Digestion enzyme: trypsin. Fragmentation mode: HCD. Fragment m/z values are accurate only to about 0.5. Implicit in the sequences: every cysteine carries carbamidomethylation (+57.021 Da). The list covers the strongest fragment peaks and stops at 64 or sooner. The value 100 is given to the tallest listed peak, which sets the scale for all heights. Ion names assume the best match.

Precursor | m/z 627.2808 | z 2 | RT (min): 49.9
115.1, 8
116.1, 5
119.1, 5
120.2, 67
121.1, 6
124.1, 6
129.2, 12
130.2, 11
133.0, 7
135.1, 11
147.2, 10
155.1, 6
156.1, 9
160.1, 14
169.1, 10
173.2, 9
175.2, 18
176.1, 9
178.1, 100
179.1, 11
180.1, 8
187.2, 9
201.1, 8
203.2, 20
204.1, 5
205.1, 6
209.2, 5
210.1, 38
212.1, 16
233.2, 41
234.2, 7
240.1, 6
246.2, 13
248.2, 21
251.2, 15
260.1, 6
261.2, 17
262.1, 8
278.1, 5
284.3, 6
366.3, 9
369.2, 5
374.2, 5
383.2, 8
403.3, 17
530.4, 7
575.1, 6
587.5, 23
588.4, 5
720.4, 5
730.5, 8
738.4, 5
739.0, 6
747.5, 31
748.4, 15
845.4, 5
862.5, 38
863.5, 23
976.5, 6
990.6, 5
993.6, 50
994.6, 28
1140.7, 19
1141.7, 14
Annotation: 175.2 (y1 +R) | 246.2 (y2 +A) | 383.2 (y3 +H) | 530.4 (y4 +F) | 587.5 (y5 +G) | 747.5 (y6 +C) | 862.5 (y7 +D) | 993.6 (y8 +M) | 1140.7 (y9 +F) | 261.2 (b2 +IF) | 366.3 (y3-NH3) | 730.5 (y6-NH3) | 845.4 (y7-NH3) | 976.5 (y8-NH3) | 990.6 (b8-H2O) | 233.2 (a2) | 120.2 (imm(F)) | 588.4 (y5 M+1) | 748.4 (y6 M+1) | 863.5 (y7 M+1) | 994.6 (y8 M+1) | 1141.7 (y9 M+1)
Best hit: IFMDCGFHAR (99%)
Mods: only the fixed ones; Molecular formula: C55H80N16O14S2; Precursor error: -0.9 ppm; Matched intensity: 48%; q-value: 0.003; Specificity: one end was not made by the enzyme; Residues the ladder does not order: none